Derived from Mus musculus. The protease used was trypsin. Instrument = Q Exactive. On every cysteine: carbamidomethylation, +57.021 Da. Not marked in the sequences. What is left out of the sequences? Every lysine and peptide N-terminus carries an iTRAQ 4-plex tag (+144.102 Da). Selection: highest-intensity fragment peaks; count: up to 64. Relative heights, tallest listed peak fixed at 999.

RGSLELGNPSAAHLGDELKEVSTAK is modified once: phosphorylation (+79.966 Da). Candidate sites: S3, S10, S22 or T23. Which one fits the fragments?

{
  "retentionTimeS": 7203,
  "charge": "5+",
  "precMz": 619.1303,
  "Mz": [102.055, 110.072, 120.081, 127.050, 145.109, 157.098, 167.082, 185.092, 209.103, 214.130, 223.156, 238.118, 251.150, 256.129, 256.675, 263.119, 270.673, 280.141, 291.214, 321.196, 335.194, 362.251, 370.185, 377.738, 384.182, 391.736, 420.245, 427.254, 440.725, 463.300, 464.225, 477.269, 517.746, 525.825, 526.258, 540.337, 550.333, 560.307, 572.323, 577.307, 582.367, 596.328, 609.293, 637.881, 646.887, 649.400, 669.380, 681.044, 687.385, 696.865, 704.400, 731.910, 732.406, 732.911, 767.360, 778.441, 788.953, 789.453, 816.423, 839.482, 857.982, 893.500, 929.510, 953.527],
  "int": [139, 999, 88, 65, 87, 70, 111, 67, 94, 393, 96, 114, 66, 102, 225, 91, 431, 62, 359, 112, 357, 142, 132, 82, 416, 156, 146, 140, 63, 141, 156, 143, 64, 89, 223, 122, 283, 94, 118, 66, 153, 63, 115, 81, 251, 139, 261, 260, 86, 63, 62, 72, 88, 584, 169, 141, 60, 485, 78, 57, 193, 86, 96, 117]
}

Supporting ion data: b5(2+) at 384.182, b8(2+) at 526.258 and y17(3+) at 681.044. Fit: S3, not S10. A modification at S3 accounts for b5(2+) at 384.182, y11(2+) at 732.911 and y12(2+) at 789.453, whereas one at S22 does not. What is seen for b5(2+) at 384.182, y11(2+) at 732.911 and y12(2+) at 789.453 fits S3 and does not fit T23. The position is S3, as in RGS[Phospho]LELGNPSAAHLGDELKEVSTAK.

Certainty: 0.99
Assignments:
291.214,y1
362.251,y2
463.300,y3
550.333,y4
649.400,y5
778.441,y6
525.825,y7(2+)
582.367,y8(2+)
646.887,y9(2+)
704.400,y10(2+)
732.911,y11(2+)
789.453,y12(2+)
857.982,y13(2+)
572.323,y13(3+)
893.500,y14(2+)
681.044,y17(3+)
263.119,b3(2+)
767.360,b5
384.182,b5(2+)
440.725,b6(2+)
526.258,b8(2+)
637.881,y9-H2O(2+)
427.254,b3-H3PO4
214.130,b3-H3PO4(2+)
540.337,b4-H3PO4
270.673,b4-H3PO4(2+)
669.380,b5-H3PO4
335.194,b5-H3PO4(2+)
391.736,b6-H3PO4(2+)
839.482,b7-H3PO4
420.245,b7-H3PO4(2+)
953.527,b8-H3PO4
477.269,b8-H3PO4(2+)
517.746,b8-NH3(2+)
609.293,b10-H2O(2+)
157.098,int PS-CO
167.082,int PS-H2O
185.092,int PS
209.103,int AH
223.156,int HL-CO
238.118,int PSA-H2O
251.150,int HL
256.129,int PSA
280.141,int AAH
464.225,int PSAAH
577.307,int PSAAHL
102.055,imm. E
110.072,imm. H
145.109,tag ion